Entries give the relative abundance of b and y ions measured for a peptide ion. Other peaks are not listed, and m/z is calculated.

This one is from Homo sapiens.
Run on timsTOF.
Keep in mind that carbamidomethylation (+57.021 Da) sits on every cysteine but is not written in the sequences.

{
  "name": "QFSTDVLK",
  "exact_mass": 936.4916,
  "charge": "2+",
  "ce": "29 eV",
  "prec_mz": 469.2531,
  "peakList": [[260.197, 100, "y2"], [359.265, 54, "y3"], [474.292, 70, "y4"], [575.340, 67, "y5"], [579.241, 97, "b5"], [662.372, 54, "y6"], [809.440, 32, "y7"]]
}

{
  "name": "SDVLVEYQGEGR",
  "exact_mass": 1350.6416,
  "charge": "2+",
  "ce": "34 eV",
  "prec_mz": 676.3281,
  "peakList": [[232.140, 11, "y2"], [302.135, 77, "b3"], [361.183, 16, "y3"], [415.219, 49, "b4"], [418.204, 36, "y4"], [514.287, 18, "b5"], [546.263, 42, "y5"], [643.330, 8, "b6"], [709.326, 69, "y6"], [806.393, 9, "b7"], [838.369, 100, "y7"], [934.452, 5, "b8"], [937.437, 81, "y8"], [1050.521, 46, "y9"], [1149.590, 5, "y10"]]
}

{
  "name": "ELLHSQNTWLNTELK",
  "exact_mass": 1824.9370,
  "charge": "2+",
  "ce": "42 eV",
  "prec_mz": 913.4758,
  "peakList": [[260.197, 100, "y2"], [389.239, 48, "y3"], [490.287, 48, "y4"], [493.277, 34, "b4"], [580.309, 32, "b5"], [708.367, 62, "b6"], [717.414, 51, "y6"], [822.410, 70, "b7"], [903.493, 36, "y7"], [923.458, 24, "b8"], [1004.541, 31, "y8"], [1109.537, 21, "b9"], [1118.584, 47, "y9"], [1333.675, 39, "y11"], [1336.664, 53, "b11"], [1566.755, 30, "b13"]]
}

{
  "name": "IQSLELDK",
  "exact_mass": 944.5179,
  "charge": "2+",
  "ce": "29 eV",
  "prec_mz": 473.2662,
  "peakList": [[242.150, 22, "b2"], [262.140, 38, "y2"], [329.182, 46, "b3"], [375.224, 34, "y3"], [504.266, 28, "y4"], [571.309, 12, "b5"], [617.350, 30, "y5"], [704.383, 100, "y6"], [799.420, 26, "b7"], [832.441, 93, "y7"]]
}

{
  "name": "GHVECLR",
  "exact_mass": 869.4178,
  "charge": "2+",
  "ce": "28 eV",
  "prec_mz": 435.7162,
  "peakList": [[195.088, 14, "b2"], [294.156, 32, "b3"], [423.199, 9, "b4"], [448.234, 26, "y3"], [577.276, 100, "y4"], [676.345, 49, "y5"], [696.313, 9, "b6"]]
}

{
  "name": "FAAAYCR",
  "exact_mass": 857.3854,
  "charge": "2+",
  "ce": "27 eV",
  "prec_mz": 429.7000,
  "peakList": [[219.113, 6, "b2"], [290.150, 4, "b3"], [335.150, 10, "y2"], [361.187, 9, "b4"], [498.213, 10, "y3"], [569.250, 34, "y4"], [640.287, 100, "y5"], [711.324, 47, "y6"]]
}

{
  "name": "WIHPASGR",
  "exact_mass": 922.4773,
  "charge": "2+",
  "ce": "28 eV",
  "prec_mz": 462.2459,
  "peakList": [[319.172, 23, "y3"], [390.210, 22, "y4"], [437.230, 13, "b3"], [487.262, 100, "y5"], [624.321, 34, "y6"], [737.405, 14, "y7"]]
}

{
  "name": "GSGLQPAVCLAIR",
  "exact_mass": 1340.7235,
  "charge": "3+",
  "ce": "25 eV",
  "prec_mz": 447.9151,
  "peakList": [[443.225, 100, "b5"], [599.342, 61, "y11++"], [611.315, 57, "b7"], [642.858, 42, "y12++"], [731.423, 51, "y6"]]
}

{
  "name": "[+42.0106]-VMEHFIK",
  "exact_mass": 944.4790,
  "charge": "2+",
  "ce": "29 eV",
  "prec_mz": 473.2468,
  "peakList": [[260.197, 49, "y2"], [273.127, 63, "b2"], [402.169, 45, "b3"], [407.265, 33, "y3"], [539.228, 100, "b4"], [544.324, 43, "y4"], [673.367, 62, "y5"], [686.297, 68, "b5"], [799.381, 21, "b6"], [804.407, 88, "y6"]]
}